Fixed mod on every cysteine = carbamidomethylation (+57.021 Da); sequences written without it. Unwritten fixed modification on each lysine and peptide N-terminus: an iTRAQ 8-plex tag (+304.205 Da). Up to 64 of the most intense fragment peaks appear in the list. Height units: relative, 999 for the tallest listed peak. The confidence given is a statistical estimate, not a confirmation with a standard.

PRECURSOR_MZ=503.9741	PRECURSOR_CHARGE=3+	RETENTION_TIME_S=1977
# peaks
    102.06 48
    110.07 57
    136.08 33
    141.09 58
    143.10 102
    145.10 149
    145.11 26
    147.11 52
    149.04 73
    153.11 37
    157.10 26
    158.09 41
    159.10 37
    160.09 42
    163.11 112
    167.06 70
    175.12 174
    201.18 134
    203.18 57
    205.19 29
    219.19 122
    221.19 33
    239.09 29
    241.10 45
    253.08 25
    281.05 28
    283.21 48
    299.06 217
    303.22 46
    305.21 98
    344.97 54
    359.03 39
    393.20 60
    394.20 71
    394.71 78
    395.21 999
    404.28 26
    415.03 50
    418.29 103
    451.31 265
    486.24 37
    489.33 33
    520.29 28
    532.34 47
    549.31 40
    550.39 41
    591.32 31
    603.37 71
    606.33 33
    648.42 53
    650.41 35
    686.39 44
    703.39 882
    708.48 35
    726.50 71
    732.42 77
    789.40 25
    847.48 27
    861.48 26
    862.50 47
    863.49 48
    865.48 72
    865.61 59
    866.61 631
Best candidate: LNAEVEVK
P(correct): 0.90
Elemental formula: C53[13C]14H116N16[15N]2O20 | Theoretical neutral mass: 1508.9024 Da | Explained intensity: 10% | Cleavages seen: 6 of 7 | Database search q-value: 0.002 | Protein match: TEP1-F (C7M84_021514, A0A3R7PBU1) | Protein positions: 441-448 | Organism: Penaeus vannamei | Observed mass: 1508.900 Da | Residues the ladder does not order: V5-E6
Annotation: y1 = 451.31; y2 = 550.39; b1 = 418.29; b2 = 532.34; b3 = 603.37; b4 = 732.42; Imm-E = 102.06

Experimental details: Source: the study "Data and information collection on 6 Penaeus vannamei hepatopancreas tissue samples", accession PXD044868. Sample from Penaeus vannamei. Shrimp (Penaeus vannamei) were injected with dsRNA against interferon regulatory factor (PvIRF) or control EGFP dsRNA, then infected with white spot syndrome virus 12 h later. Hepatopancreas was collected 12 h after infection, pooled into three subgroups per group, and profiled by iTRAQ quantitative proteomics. The sample: material: hepatopancreas; treatment: white spot syndrome virus infection; time: 12 h post infection. The digest was prepared with trypsin. The mass spectrometer used for acquisition was Q Exactive HF.